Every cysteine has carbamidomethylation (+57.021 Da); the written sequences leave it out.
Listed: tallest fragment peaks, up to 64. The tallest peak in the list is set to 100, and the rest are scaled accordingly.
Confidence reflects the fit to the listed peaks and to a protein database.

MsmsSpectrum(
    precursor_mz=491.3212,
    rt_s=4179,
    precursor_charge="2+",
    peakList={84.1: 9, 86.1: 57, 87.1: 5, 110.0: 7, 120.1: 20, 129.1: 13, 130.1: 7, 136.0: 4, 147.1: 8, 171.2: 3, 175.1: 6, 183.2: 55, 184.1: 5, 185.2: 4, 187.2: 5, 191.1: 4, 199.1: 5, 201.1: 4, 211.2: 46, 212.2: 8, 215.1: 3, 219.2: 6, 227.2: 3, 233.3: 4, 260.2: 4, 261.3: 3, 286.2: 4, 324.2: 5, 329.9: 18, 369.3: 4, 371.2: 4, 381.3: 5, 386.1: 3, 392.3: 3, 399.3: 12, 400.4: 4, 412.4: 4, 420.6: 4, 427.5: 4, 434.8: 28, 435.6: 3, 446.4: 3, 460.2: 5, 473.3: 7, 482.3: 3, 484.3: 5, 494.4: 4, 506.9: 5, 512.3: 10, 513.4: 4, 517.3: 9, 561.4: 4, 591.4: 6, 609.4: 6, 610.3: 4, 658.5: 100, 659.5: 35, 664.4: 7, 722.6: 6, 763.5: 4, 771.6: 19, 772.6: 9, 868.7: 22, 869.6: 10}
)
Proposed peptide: IPLPTSLIK
ID confidence: 0.99
Modified residues: none
Elemental formula: C47H84N10O12
Calculated mass: 980.6270 Da
Precursor mass error: +0.8 ppm
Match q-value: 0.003
Protein match: Uncharacterized protein (TGME49_292975, A0A125YQR9)
Measured neutral mass: 980.628 Da
Interpreted peaks:
658.5,y6
183.2,a2
211.2,b2
659.5,y6 isotope
434.8,y8++
868.7,y8
771.6,y7
329.9,y6++
129.1,y1-H2O
869.6,y8 isotope
772.6,y7 isotope
147.1,y1
609.4,b6
591.4,b6-H2O
722.6,b7
324.2,b3
561.4,y5
260.2,y2
494.4,a5

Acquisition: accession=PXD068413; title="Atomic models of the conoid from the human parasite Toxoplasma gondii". Organism of origin: Toxoplasma gondii. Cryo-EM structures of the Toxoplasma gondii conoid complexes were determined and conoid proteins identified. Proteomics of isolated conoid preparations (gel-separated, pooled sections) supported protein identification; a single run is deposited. Protein cleavage by trypsin. Spectra from Orbitrap Eclipse. Low-resolution MS/MS; allow 0.5 m/z on fragment masses.